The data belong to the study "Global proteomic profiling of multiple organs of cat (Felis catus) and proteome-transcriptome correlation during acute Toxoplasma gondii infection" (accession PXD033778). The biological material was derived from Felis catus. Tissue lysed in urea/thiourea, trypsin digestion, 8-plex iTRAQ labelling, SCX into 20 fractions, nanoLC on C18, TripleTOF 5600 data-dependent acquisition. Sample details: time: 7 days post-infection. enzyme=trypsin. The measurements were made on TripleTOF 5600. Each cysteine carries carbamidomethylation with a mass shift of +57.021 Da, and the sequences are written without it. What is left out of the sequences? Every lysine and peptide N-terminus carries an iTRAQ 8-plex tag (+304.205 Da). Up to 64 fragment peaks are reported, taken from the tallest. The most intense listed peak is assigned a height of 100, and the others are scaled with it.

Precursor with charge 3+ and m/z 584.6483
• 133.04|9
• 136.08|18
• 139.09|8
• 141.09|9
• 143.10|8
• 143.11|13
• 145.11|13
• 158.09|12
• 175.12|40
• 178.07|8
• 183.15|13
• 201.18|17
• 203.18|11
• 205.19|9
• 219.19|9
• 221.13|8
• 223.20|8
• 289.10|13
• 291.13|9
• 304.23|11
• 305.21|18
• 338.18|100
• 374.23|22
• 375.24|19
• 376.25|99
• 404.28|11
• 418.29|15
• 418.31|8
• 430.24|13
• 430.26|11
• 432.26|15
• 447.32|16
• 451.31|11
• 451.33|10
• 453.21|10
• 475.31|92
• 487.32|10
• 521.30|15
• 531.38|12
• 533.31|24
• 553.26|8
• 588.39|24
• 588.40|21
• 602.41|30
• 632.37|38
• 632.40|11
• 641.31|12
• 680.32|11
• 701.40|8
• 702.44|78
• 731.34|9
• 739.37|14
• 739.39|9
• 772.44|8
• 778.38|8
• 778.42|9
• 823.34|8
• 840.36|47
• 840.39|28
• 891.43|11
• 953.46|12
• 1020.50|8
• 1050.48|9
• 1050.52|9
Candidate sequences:
1. AVLNPLCQVDYR	0.99
Monoisotopic mass: 1750.9343 Da
Bond coverage: 9 of 11
Protein: Protein transport protein SEC23 (SEC23A, A0ABI7X7P2)
Protein positions: 68-79
Protein's organism: Felis catus
Measured neutral mass: 1750.923 Da
Order taken from the database: C7-V9
Labelled peaks:
y1+ 175.12
y2+ 338.18
y3+ 453.21
y6+ 840.36
y7+ 953.46
y8+ 1050.52
b1+ 376.25
b2+ 475.31
b3+ 588.40
b4+ 702.44
y1-NH3+ 158.09
y6-NH3+ 823.34
a2+ 447.32
internal-CQ 289.10
imm(C(cam)) 133.04
imm(Y) 136.08